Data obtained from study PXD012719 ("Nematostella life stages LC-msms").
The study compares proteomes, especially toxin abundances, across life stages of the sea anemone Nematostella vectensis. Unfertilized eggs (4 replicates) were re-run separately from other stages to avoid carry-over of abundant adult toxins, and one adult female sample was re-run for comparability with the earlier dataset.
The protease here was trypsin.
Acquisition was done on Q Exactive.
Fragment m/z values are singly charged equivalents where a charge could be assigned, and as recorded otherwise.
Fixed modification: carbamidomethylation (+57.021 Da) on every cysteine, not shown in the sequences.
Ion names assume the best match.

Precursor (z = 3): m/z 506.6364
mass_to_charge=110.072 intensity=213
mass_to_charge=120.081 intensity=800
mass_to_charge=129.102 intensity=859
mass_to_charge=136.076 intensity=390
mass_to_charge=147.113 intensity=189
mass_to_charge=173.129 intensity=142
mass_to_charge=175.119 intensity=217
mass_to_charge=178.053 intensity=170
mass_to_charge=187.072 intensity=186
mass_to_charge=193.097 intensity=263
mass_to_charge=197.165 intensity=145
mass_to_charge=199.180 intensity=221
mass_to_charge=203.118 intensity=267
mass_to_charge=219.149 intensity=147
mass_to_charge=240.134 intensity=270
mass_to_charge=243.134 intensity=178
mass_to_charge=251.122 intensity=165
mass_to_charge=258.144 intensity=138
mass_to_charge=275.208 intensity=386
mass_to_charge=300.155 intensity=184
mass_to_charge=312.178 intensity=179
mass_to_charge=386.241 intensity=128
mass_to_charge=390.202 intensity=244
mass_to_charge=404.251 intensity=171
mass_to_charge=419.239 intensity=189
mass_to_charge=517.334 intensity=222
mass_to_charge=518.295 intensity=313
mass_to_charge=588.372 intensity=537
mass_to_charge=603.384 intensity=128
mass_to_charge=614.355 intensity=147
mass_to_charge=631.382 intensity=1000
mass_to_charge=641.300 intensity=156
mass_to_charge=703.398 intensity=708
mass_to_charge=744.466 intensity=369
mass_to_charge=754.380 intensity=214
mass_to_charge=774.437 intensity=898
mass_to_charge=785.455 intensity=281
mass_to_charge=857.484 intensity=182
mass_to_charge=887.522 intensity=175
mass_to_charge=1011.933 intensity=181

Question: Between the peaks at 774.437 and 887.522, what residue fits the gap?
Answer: For a gap of 113.085, the match is leucine or isoleucine (L/I), with residue mass 113.084.

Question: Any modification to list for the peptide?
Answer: None.

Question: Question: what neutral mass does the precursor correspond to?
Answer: 1516.887 Da, from (m/z − 1.00728) × 3.

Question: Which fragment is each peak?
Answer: 147.113: y(1), 275.208: y(2), 404.251: y(3), 517.334: y(4), 588.372: y(5), 703.398: y(6), 774.437: y(7), 887.522: y(8), 518.295: b(4), 631.382: b(5), 744.466: b(6), 129.102: y(1)-H2O, 386.241: y(3)-H2O, 614.355: b(5)-NH3, 603.384: a(5), 187.072: int. AD, 240.134: int. EK-H2O, 243.134: int. LE, 258.144: int. EK, 300.155: int. LAD, 390.202: int. LEF, 120.081: Imm-F

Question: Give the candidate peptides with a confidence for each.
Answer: KLEFLLADALEKK
Estimated confidence: very strong, 98%

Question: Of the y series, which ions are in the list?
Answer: y1, y2, y3, y4, y5, y6, y7 and y8.

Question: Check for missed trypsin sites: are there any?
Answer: Missed cleavages: 2; C-terminal to K1 and K12.

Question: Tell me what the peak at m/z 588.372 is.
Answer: m/z 588.372, ion y(5), the last 5 residues (ALEKK), charge 1+.

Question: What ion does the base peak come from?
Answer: m/z 631.382 is assigned as b(5), that is, the first 5 residues (KLEFL), charge 1+.